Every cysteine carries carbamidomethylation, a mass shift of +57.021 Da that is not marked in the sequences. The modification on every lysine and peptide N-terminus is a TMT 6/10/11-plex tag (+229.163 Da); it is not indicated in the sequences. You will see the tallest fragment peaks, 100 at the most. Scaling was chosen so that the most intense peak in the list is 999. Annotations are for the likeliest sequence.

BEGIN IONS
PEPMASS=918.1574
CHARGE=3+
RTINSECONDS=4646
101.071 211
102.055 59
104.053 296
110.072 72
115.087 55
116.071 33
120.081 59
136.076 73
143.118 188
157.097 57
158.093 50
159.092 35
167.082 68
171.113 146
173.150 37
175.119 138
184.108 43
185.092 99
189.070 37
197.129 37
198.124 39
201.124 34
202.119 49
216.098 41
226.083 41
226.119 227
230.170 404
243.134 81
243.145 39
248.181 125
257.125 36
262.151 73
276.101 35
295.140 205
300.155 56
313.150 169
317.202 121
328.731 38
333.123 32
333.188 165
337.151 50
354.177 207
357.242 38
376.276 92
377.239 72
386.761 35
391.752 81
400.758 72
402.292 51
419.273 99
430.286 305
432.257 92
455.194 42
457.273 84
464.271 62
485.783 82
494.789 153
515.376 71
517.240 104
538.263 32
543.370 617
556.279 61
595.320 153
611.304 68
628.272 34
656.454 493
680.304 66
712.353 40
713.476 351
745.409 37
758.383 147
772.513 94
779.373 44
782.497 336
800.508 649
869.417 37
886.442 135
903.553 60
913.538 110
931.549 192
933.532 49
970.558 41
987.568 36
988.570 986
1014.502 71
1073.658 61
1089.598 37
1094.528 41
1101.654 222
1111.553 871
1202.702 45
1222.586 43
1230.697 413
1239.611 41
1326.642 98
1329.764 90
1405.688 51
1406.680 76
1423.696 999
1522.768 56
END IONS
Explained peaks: y1 175.119, y2 262.151, y3 333.188, y4 432.257, y5 595.320, y6 758.383, y7 886.442, y8 1014.502, y9 1111.553, y9++ 556.279, y10 1239.611, y11 1326.642, y12 1423.696, y12++ 712.353, y13 1522.768, b1 317.202, b2 430.286, b3 543.370, b4 656.454, b5 713.476, b6 800.508, b7 931.549, b8 988.570, b9 1101.654, b10 1230.697, b11 1329.764, y1-NH3 158.093, y7-NH3 869.417, y9-NH3 1094.528, y10-NH3 1222.586, y10-H2O++ 611.304, y12-H2O 1405.688, y12-NH3 1406.680, b6-H2O 782.497, b7-H2O 913.538, b8-H2O 970.558, a2 402.292, a3 515.376, a6 772.513, a7 903.553, a9 1073.658, a10 1202.702, internal-LG-CO 143.118, internal-PS-CO 157.097, internal-PS-H2O 167.082, internal-LG 171.113, internal-PS 185.092, internal-MG 189.070, internal-VP 197.129, internal-QP-CO 198.124, internal-SQ 216.098, internal-QP 226.119, internal-LE 243.134, internal-QQ 257.125, internal-GSM 276.101, internal-PSQ-H2O 295.140, internal-GLE 300.155, internal-PSQ 313.150, internal-GSMG 333.123, internal-QPQ 354.177, internal-QYY 455.194, internal-PQQY 517.240, internal-PSQPQ 538.263, internal-PQQYY 680.304, internal-PQQYYV 779.373, imm. Q 101.071, imm. E 102.055, imm. M 104.053, imm. Y 136.076, intact tag 230.170
Peptide call: SLLLGSMGLEVPSQPQQYYVASR
Match confidence: 99%
Other candidates: none
Mods: only the fixed ones
Calculated mass: 2751.4468 Da
Precursor error: +1.3 ppm
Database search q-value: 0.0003
Organism: Mus musculus
Measured neutral mass: 2751.450 Da

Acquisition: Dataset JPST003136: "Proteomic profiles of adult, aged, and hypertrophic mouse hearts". Species: Mus musculus. Conditions of this sample: strain: C57BL/6J; material: heart left ventricle. Proteins were proteolysed with trypsin. Run on Q Exactive, fragmented with HCD.